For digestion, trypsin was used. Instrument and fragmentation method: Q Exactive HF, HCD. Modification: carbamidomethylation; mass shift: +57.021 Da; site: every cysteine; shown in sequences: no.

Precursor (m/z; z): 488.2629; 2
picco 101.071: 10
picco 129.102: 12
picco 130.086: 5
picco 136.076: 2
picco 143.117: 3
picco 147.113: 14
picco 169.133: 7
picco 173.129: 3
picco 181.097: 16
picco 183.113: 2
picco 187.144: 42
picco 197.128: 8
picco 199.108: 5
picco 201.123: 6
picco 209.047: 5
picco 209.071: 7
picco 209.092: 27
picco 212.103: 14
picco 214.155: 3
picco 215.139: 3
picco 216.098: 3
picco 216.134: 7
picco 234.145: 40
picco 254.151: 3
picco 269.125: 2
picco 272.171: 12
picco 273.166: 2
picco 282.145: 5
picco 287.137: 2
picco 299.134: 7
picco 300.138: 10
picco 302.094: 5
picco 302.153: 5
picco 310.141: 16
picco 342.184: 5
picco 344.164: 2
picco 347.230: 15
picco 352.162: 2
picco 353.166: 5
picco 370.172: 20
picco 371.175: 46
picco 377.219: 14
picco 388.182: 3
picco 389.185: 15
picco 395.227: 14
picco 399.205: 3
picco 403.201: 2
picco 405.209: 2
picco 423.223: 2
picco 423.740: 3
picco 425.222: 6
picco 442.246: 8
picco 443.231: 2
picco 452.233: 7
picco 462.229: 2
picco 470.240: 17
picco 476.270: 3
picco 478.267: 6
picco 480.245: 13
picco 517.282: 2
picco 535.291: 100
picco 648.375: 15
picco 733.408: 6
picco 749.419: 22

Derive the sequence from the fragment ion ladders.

The precursor m/z of 488.2629 at charge 2+ translates to a neutral mass of 974.511 Da.

With water plus a proton (19.018) as the starting point, the y ladder from the C-terminus reads:
y1 147.113: +128.095 = K
y2 234.145: +87.032 = S
y3 347.230: +113.085 = L/I
y4 478.267: +131.037 = M
y5 535.291: +57.024 = G
y6 648.375: +113.084 = L/I
y7 749.419: +101.044 = T
MH+ - last y ion: 226.10 = maybe E + P; order not shown

Combined: [226.10 Da]TLGMLSK. These steps give only the mass of each gap. Each L may be isoleucine.

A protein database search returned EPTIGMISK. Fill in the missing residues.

EP accounts for the 226.10 gap (calc. 226.095).
Its calculated mass is 974.511 Da, and the precursor gives 974.511.

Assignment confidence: 0.99
Labelled peaks: {"129.102": "y1-18", "130.086": "y1-17", "147.113": "y1", "173.129": "IS-28 internal", "183.113": "IS-18 internal", "187.144": "TI-28 internal", "197.128": "TI-18 internal", "199.108": "a2", "201.123": "IS internal", "209.092": "b2-18", "215.139": "TI internal", "216.134": "y2-18", "234.145": "y2", "302.153": "IGM internal", "310.141": "b3-18", "347.230": "y3", "389.185": "GMIS internal", "403.201": "TIGM internal", "423.223": "b4-18", "423.740": "y8^2+", "478.267": "y4", "480.245": "b5-18", "517.282": "y5-18", "535.291": "y5", "648.375": "y6", "749.419": "y7"}